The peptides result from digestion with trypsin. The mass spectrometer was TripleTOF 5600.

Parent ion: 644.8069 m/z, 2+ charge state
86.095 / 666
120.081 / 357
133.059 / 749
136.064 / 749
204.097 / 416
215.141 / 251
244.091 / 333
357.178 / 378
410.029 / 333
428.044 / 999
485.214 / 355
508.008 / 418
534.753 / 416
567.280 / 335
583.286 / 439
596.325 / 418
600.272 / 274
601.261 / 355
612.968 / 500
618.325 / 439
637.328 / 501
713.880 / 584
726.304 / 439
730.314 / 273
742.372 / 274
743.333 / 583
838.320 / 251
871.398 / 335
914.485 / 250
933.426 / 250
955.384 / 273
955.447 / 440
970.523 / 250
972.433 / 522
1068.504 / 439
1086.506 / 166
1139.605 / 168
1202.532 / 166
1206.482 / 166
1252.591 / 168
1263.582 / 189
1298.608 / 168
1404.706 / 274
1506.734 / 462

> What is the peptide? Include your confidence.
NELNEAAETLAN (0.99)

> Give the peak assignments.
86.095 imm(L/I) | 133.059 y1 | 204.097 y2 | 244.091 b2 | 357.178 b3 | 600.272 b5 | 955.384 b9-NH3 | 972.433 b9 | 1068.504 b10-NH3

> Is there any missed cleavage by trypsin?
None present.

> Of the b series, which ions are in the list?
b2, b3, b5 and b9.

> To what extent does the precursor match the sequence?
That is an error of +3.9 ppm, since the calculated m/z is 644.8044.